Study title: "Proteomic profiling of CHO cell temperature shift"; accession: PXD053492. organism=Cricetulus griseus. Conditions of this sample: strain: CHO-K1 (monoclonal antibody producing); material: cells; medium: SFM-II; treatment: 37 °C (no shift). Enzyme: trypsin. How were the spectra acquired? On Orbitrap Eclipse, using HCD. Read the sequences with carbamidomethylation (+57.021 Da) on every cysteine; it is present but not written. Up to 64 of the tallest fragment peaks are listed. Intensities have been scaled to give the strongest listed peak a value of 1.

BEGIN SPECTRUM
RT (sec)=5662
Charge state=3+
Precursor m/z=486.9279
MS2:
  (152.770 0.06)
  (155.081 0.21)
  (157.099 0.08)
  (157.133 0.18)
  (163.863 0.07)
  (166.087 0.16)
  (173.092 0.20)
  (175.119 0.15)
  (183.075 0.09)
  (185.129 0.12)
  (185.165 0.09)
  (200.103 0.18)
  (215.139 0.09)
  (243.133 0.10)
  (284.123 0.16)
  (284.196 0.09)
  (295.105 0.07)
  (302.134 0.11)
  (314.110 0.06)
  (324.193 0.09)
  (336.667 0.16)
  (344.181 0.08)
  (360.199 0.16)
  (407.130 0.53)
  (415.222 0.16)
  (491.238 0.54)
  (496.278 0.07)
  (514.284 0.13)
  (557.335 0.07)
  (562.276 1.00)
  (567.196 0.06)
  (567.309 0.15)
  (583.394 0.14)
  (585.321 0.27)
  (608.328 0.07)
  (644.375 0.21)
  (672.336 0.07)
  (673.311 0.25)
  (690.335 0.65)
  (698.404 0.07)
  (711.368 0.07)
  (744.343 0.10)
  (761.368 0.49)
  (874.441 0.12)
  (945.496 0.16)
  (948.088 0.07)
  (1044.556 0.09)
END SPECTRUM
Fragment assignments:
175.12 → y1 +R
360.20 → y3 +NA
491.24 → y4 +M
562.28 → y5 +A
690.34 → y6 +Q
761.37 → y7 +A
874.44 → y8 +L
945.50 → y9 +A
1044.56 → y10 +V
173.09 → b2 +AT
302.13 → b3 +E
415.22 → b4 +L
514.28 → b5 +V
585.32 → b6 +A
698.40 → b7 +L
673.31 → y6-NH3
744.34 → y7-NH3
155.08 → b2-H2O
284.12 → b3-H2O
496.28 → b5-H2O
567.31 → b6-H2O
157.13 → internal AL-CO
185.13 → internal AL
200.10 → internal AQ
215.14 → internal EL-CO
243.13 → internal EL
284.20 → internal LVA
344.18 → internal TEL
Leading candidate: ATELVALAQAMNAR (confident, 99%)
Modified residues: none
Elemental formula: C61H107N19O20S
Monoisotopic mass: 1457.7660 Da
Precursor error: -2.9 ppm
Matched intensity: 73%
From protein: Ubiquitin-like modifier-activating enzyme 1 (Uba1, G3IBG3)
Peptide ends: one end was not made by the enzyme